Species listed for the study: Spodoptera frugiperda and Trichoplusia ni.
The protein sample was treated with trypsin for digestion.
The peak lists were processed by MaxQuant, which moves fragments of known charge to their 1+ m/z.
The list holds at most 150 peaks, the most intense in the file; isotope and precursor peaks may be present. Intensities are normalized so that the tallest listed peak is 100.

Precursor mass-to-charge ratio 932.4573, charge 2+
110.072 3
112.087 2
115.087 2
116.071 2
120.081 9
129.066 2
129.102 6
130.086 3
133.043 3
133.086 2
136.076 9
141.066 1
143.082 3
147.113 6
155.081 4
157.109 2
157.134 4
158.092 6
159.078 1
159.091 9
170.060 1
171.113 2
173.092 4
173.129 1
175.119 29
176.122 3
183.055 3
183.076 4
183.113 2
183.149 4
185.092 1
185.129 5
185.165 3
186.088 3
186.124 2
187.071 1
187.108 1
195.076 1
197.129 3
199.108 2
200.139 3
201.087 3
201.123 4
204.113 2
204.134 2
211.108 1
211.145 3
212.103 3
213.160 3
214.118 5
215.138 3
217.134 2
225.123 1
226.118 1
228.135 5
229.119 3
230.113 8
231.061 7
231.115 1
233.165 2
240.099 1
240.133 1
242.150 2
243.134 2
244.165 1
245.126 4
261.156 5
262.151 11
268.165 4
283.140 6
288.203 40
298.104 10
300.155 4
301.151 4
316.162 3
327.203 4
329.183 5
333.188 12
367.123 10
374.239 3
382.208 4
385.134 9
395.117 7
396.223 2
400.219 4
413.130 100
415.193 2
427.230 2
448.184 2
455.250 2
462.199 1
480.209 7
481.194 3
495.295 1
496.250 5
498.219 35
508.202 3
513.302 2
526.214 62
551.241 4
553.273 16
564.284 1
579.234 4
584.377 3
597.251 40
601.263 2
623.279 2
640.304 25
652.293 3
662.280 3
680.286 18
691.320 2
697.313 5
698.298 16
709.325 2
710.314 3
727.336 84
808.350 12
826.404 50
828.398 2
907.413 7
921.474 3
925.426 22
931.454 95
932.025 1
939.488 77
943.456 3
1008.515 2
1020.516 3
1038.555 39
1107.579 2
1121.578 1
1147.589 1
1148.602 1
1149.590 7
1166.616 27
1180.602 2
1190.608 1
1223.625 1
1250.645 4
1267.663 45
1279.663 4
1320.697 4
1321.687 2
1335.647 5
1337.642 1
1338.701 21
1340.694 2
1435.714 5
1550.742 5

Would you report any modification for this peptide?
Yes, specifically cyclisation to pyroglutamate on the N-terminus.

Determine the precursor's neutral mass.
1862.900 Da, the result of (m/z minus 1.00728) times 2.

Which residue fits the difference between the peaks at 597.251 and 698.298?
The step is 101.047; threonine (T) has residue mass 101.048 and matches it.

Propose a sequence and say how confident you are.
- [Gln->pyro-Glu]-QADDLATQVLVSSGYASR [99%]

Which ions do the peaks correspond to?
y1 at 175.119; y2 at 262.151; y3 at 333.188; y4 at 496.250; y5 at 553.273; y6 at 640.304; y7 at 727.336; y8 at 826.404; y9 at 939.488; y10 at 1038.555; y11 at 1166.616; y12 at 1267.663; y13 at 1338.701; b2 at 183.076; b3 at 298.104; b4 at 413.130; b5 at 526.214; b6 at 597.251; b7 at 698.298; b9 at 925.426; y1-18 at 157.109; y1-17 at 158.092; y2-17 at 245.126; y3-17 at 316.162; y6-17 at 623.279; y7-18 at 709.325; y7-17 at 710.314; y9-18 at 921.474; y11-18 at 1148.602; y11-17 at 1149.590; y12-17 at 1250.645; y13-18 at 1320.697; b4-18 at 395.117; b5-18 at 508.202; b7-18 at 680.286; b8-18 at 808.350; b9-18 at 907.413; a2 at 155.081; a4 at 385.134; a5 at 498.219; int(AS-18) at 141.066; int(LA-28) at 157.134; int(AS) at 159.078; int(AT) at 173.092; int(LA) at 185.129; int(VL-28) at 185.165; int(AD) at 187.071; int(VS) at 187.108; int(QV-28) at 200.139; int(DL-28) at 201.123; int(TQ-18) at 212.103; int(VL) at 213.160; int(QV) at 228.135; int(DL) at 229.119; int(TQ) at 230.113; int(DD) at 231.061; int(ATQ-18) at 283.140; int(DLA) at 300.155; int(ATQ) at 301.151; int(TQV) at 329.183; int(ATQV) at 400.219; immonium R-17 at 112.087; immonium Y at 136.076; y1 iso1 at 176.122; int(TQ) iso1 at 231.115

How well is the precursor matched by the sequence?
Calculated m/z 932.4578 implies an error of -0.5 ppm.